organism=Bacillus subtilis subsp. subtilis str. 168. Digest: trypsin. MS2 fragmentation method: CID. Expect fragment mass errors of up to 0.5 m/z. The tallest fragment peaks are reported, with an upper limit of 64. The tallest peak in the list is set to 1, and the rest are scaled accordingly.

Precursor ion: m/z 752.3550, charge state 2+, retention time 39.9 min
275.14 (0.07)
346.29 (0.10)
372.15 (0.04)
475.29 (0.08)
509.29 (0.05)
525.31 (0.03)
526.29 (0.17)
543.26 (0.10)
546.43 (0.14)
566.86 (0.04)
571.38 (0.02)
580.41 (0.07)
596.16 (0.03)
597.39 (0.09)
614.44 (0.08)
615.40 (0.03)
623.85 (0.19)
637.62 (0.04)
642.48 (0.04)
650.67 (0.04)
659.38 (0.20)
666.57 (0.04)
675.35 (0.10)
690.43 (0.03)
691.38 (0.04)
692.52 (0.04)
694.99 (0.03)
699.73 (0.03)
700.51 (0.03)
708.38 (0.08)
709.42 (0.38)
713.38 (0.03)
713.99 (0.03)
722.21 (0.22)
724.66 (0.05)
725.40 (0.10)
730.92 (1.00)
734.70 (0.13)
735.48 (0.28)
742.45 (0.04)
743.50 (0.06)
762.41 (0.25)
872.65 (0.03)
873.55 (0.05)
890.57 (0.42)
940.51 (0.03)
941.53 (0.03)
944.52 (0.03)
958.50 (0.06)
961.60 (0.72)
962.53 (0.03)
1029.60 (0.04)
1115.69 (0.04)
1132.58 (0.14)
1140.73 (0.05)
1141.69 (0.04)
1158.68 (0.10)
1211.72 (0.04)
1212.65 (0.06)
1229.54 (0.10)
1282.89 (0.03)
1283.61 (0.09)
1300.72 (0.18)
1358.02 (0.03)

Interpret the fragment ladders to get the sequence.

The precursor m/z of 752.3550 at charge 2+ translates to a neutral mass of 1502.695 Da.

Starting from water plus a proton (19.018), the y series reads from the C-terminus:
y ion 275.14: +256.12 = a mass that would fit K/Q + K/Q
y ion 346.29: +71.15 = A
y ion 475.29: +129.00 = E
y ion 546.43: +71.14 = A
y ion 675.35: +128.92 = E
y ion 762.41: +87.06 = S
y ion 890.57: +128.16 = K/Q
y ion 961.60: +71.03 = A
y ion 1132.58: +170.98 = a gap that may be G + N (this step gives no order)
Difference between MH+ and the last y ion: 371.12 = a gap (residues unknown)

b series read N-terminus first; origin at a proton (1.007):
b ion 372.15: +371.14 = a gap (residues unknown)
b ion 543.26: +171.11 = a gap that may be G + N (this step gives no order)
b ion 614.44: +71.18 = A
b ion 742.45: +128.01 = K/Q
b ion 958.50: +216.05 = a gap that may be D + T, or E + S (this step gives no order)
b ion 1029.60: +71.10 = A
b ion 1158.68: +129.08 = E
b ion 1229.54: +70.86 = A
b ion 1300.72: +71.18 = A
What is left from the last b ion to MH+ less water: 184.97 = a gap that may be A + N, or G + K/Q (this step gives no order)

Together the steps give {371.14}{171.11}A(K/Q)SEAEAA{184.97}, with each open stretch written as its mass.

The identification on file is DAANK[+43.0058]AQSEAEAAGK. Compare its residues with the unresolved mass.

371.14: DAAN, 371.144 by calculation
171.11: K[+43.0058], 171.101 by calculation
184.97: GK, 185.116 by calculation
Total: 1502.696 Da calculated, 1502.695 Da from the precursor.

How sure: fairly confident, 90%
Fragment assignments: 275.14 [y3]; 346.29 [y4]; 372.15 [b4]; 475.29 [y5]; 525.31 [b5-H2O]; 526.29 [b5-NH3]; 543.26 [b5]; 546.43 [y6]; 566.86 [y11++]; 597.39 [b6-NH3]; 614.44 [b6]; 615.40 [b6 13C]; 623.85 [y12++]; 659.38 [y13++]; 675.35 [y7]; 694.99 [y14++]; 725.40 [b7-NH3]; 742.45 [b7]; 743.50 [prec-H2O++]; 762.41 [y8]; 873.55 [y9-NH3]; 890.57 [y9]; 940.51 [b9-H2O]; 944.52 [y10-NH3]; 958.50 [b9]; 961.60 [y10]; 962.53 [y10 13C]; 1029.60 [b10]; 1115.69 [y11-NH3]; 1132.58 [y11]; 1158.68 [b11]; 1211.72 [b12-H2O]; 1212.65 [b12-NH3]; 1229.54 [b12]; 1283.61 [b13-NH3]; 1300.72 [b13]